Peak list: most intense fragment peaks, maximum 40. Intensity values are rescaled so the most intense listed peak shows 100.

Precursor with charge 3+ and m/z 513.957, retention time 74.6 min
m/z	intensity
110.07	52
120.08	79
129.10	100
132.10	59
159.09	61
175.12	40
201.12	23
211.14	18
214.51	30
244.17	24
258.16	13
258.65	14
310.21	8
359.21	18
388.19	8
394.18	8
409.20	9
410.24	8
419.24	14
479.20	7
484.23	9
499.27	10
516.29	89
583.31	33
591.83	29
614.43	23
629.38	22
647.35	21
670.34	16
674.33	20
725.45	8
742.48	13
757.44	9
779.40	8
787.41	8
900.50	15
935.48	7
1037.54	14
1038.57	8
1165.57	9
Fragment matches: 120.08 -> imm F; 175.12 -> y1; 201.12 -> b2; 258.65 -> y4 2+; 410.24 -> internal-PALQ; 419.24 -> y3; 499.27 -> y4-NH3; 516.29 -> y4; 629.38 -> y5; 670.34 -> b7; 757.44 -> y6
Best candidate: VTVSDPALQIPPFR
Conf.: very strong, 99%
Competing matches: none
Modified residues: none; Formula: C71H114N18O20; Calculated monoisotopic mass: 1538.8457 Da; Intensity explained: 34%; From protein: RNA helicase aquarius (Aqr, Q8CFQ3); Organism: Mus musculus; Residues the ladder does not order: V1-T2, V3-A7, P12-F13

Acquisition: Taxon: Mus musculus. Conditions of this sample: material: nuclear extract; extract: GFP-trap immunoprecipitate. Protein cleavage by trypsin. Data were collected with HCD fragmentation on Q Exactive HF-X.